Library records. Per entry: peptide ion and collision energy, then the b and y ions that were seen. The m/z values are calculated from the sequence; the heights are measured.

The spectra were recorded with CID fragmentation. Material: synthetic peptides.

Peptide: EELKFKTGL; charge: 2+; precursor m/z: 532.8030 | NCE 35
189.1234,8 = y2; 259.0925,24 = b2; 290.1711,15 = y3; 324.1736,2 = b5 2+; 347.2183,14 = y6 2+
372.1765,7 = b3; 403.7604,100 = y7 2+; 418.2660,45 = y4; 438.7449,5 = b7 2+; 467.2556,62 = b8 2+
468.2816,19 = y8 2+; 500.2715,11 = b4; 565.3344,99 = y5; 647.3399,8 = b5; 693.4294,52 = y6
775.4349,14 = b6; 806.5134,52 = y7; 876.4825,3 = b7; 933.5040,5 = b8; 935.5560,1 = y8

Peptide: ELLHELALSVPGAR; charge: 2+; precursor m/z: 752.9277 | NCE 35
243.1339,5 = b2; 303.1775,4 = y3; 350.2110,1 = y7 2+; 400.2303,76 = y4; 442.2716,3 = y9 2+
493.2769,17 = b4; 499.2987,41 = y5; 503.7820,4 = b9 2+; 506.7929,3 = y10 2+; 553.3162,2 = b10 2+
575.3224,61 = y11 2+; 586.3307,72 = y6; 601.8426,4 = b11 2+; 622.3195,30 = b5; 630.3533,17 = b12 2+
631.8644,18 = y12 2+; 665.8719,10 = b13 2+; 688.4064,16 = y13 2+; 699.4148,67 = y7; 735.4036,100 = b6
770.4519,68 = y8; 806.4407,37 = b7; 883.5359,69 = y9; 919.5247,61 = b8; 1006.5568,29 = b9
1012.5786,59 = y10; 1105.6252,13 = b10; 1149.6375,12 = y11; 1202.6780,2 = b11; 1259.6995,2 = b12
1262.7216,2 = y12; 1330.7366,5 = b13; 1375.8057,2 = y13

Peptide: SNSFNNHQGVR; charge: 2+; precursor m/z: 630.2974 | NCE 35
202.0822,8 = b2; 289.1143,4 = b3; 331.2088,35 = y3; 355.6883,4 = y6 2+; 412.7097,12 = y7 2+
436.1827,4 = b4; 459.2674,54 = y4; 486.2439,19 = y8 2+; 529.7599,100 = y9 2+; 550.2256,8 = b5
586.7814,19 = y10 2+; 596.3263,46 = y5; 664.2686,4 = b6; 710.3693,35 = y6; 801.3275,27 = b7
824.4122,54 = y7; 929.3860,27 = b8; 971.4806,19 = y8; 986.4075,4 = b9; 1058.5126,19 = y9
1085.4760,27 = b10

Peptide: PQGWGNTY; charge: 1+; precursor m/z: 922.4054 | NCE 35
283.1288,12 = y2; 397.1718,5 = y3; 454.1932,9 = y4; 469.2194,58 = b4; 526.2408,26 = b5
640.2838,100 = b6; 697.2940,97 = y6; 741.3315,67 = b7; 825.3526,14 = y7

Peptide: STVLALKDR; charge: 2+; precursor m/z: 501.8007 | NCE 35
175.1190,15 = y1; 189.0870,5 = b2; 266.1661,1 = y4 2+; 288.1554,16 = b3; 290.1459,13 = y2
301.6847,5 = y5 2+; 358.2267,34 = y6 2+; 401.2395,9 = b4; 407.7609,58 = y7 2+; 418.2408,32 = y3
458.2847,10 = y8 2+; 472.2766,8 = b5; 531.3250,58 = y4; 585.3607,6 = b6; 602.3621,100 = y5
715.4461,65 = y6; 814.5145,19 = y7; 828.4825,21 = b8

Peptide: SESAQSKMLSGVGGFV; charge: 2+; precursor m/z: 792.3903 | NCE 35
265.1547,5 = y2; 322.1761,2 = y3; 379.1976,20 = y4; 478.2660,4 = y5; 535.2875,17 = y6
553.7610,3 = b11 2+; 590.2416,2 = b6; 603.2952,12 = b12 2+; 605.3184,1 = y12 2+; 622.3195,29 = y7
631.8059,7 = b13 2+; 640.8370,3 = y13 2+; 660.3167,27 = b14 2+; 684.3530,12 = y14 2+; 718.3366,1 = b7
733.8508,93 = b15 2+; 735.4036,12 = y8; 849.3771,9 = b8; 962.4612,35 = b9; 1049.4932,35 = b10
1106.5146,12 = b11; 1205.5830,100 = b12; 1262.6045,9 = b13; 1319.6260,8 = b14

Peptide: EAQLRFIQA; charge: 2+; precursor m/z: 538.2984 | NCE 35
201.0870,12 = b2; 218.1135,21 = y2; 329.1456,4 = b3; 331.1976,5 = y3; 429.7452,11 = b7 2+
438.2585,10 = y7 2+; 442.2296,3 = b4; 473.7771,2 = y8 2+; 478.2660,8 = y4; 493.7745,100 = b8 2+
598.3307,7 = b5; 634.3671,11 = y5; 745.3992,4 = b6; 747.4512,7 = y6; 858.4832,42 = b7
875.5098,3 = y7

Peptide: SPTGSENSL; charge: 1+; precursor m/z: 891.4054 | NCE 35
286.1397,2 = b3; 333.1768,4 = y3; 343.1612,10 = b4; 430.1932,20 = b5; 462.2195,4 = y4
549.2515,11 = y5; 559.2358,69 = b6; 606.2729,30 = y6; 673.2787,78 = b7; 707.3206,94 = y7
760.3108,100 = b8; 804.3734,22 = y8

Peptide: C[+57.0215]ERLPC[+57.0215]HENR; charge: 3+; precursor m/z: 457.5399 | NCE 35
175.1190,33 = y1; 278.1353,28 = y4 2+; 280.1365,2 = b4 2+; 289.1619,41 = y2; 290.0805,15 = b2
328.6629,22 = b5 2+; 358.1507,7 = y5 2+; 406.6770,43 = y6 2+; 408.6782,54 = b6 2+; 418.2045,89 = y3
446.1816,100 = b3; 463.2191,28 = y7 2+; 477.2076,37 = b7 2+; 541.7289,80 = b8 2+; 555.2634,93 = y4
559.2657,41 = b4; 598.7504,20 = b9 2+; 605.7909,26 = y9 2+; 656.3185,4 = b5; 715.2940,17 = y5
812.3468,7 = y6; 816.3491,24 = b6

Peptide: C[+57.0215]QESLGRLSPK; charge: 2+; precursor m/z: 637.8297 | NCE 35
244.1656,28 = y2; 289.0965,18 = b2; 300.6950,3 = y5 2+; 329.2057,4 = y6 2+; 331.1976,11 = y3
385.7478,4 = y7 2+; 416.1925,3 = b7 2+; 418.1391,19 = b3; 429.2638,6 = y8 2+; 444.2816,7 = y4
493.7851,7 = y9 2+; 505.1711,8 = b4; 516.2505,10 = b9 2+; 557.8144,7 = y10 2+; 564.7770,25 = b10 2+
600.3828,25 = y5; 618.2552,11 = b5; 657.4042,26 = y6; 675.2767,7 = b6; 770.4883,19 = y7
831.3777,15 = b7; 857.5203,35 = y8; 944.4619,17 = b8; 986.5629,35 = y9; 1031.4939,100 = b9
1128.5466,10 = b10

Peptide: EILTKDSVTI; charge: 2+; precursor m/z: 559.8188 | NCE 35
233.1496,100 = y2; 243.1339,32 = b2; 332.2180,7 = y3; 356.2180,11 = b3; 394.2134,1 = b7 2+
419.2500,4 = y4; 438.7555,85 = y8 2+; 457.2657,10 = b4; 494.2715,24 = b9 2+; 495.2975,12 = y9 2+
534.2770,10 = y5; 585.3607,3 = b5; 662.3719,50 = y6; 700.3876,1 = b6; 763.4196,76 = y7
787.4196,3 = b7; 876.5037,83 = y8; 886.4880,36 = b8; 987.5357,14 = b9

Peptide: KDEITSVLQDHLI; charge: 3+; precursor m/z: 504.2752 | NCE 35
243.6316,1 = b4 2+; 244.1292,1 = b2; 245.1860,3 = y2; 294.1554,2 = b5 2+; 313.1689,10 = y5 2+
369.7109,39 = y6 2+; 373.1718,11 = b3; 382.2449,5 = y3; 387.2056,29 = b7 2+; 419.2451,13 = y7 2+
443.7477,52 = b8 2+; 462.7611,8 = y8 2+; 486.2558,21 = b4; 497.2718,15 = y4; 513.2849,4 = y9 2+
565.2904,5 = b10 2+; 569.8270,3 = y10 2+; 587.3035,8 = b5; 625.3304,93 = y5; 633.8199,25 = b11 2+
674.3356,19 = b6; 690.3619,100 = b12 2+; 691.8618,15 = y12 2+; 738.4145,52 = y6; 773.4039,73 = b7
837.4828,2 = y7; 886.4880,6 = b8; 924.5149,2 = y8